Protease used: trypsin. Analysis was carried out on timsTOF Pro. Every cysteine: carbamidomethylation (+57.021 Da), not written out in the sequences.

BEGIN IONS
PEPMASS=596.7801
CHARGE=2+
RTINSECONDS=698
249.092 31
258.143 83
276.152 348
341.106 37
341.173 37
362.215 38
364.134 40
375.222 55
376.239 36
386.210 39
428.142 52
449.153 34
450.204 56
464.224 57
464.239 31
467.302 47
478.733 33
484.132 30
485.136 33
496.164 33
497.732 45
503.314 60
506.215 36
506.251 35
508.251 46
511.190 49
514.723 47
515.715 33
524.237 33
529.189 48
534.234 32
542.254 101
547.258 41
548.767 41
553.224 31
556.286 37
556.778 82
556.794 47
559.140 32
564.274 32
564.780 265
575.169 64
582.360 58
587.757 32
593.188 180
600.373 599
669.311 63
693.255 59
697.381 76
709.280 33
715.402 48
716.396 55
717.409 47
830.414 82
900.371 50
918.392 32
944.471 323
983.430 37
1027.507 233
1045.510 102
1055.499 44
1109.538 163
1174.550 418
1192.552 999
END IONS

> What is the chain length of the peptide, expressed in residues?
Number of residues: 10.

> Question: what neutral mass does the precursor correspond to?
The calculation (m/z − 1.00728) × 2 returns 1191.546 Da.

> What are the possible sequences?
M[+15.9949]TNDDPKVEK
Probability correct: 99%

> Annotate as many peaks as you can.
[(276.15, "y2 +EK"), (375.22, "y3 +V"), (503.31, "y4 +K"), (600.37, "y5 +P"), (715.40, "y6 +D"), (830.41, "y7 +D"), (944.47, "y8 +N"), (1045.51, "y9 +T"), (249.09, "b2 +M[+15.9949]T"), (593.19, "b5 +NDD"), (258.14, "y2-H2O"), (582.36, "y5-H2O"), (697.38, "y6-H2O"), (464.22, "y8-NH3++"), (1027.51, "y9-H2O"), (529.19, "b5-CH4SO"), (575.17, "b5-H2O"), (900.37, "b8-NH3"), (450.20, "b8-H2O++"), (514.72, "b9-H2O++"), (564.78, "p-CH4SO++"), (1192.55, "p")]

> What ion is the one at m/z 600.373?
That peak, m/z 600.373, is y5: the last 5 residues (PKVEK), charge 1+.

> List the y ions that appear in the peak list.
y2, y3, y4, y5, y6, y7, y8 and y9.

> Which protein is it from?
Disulfide bond formation protein B (CCNA_02279, A0A0H3CBN9), residues 1 to 10.

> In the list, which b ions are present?
b2 and b5.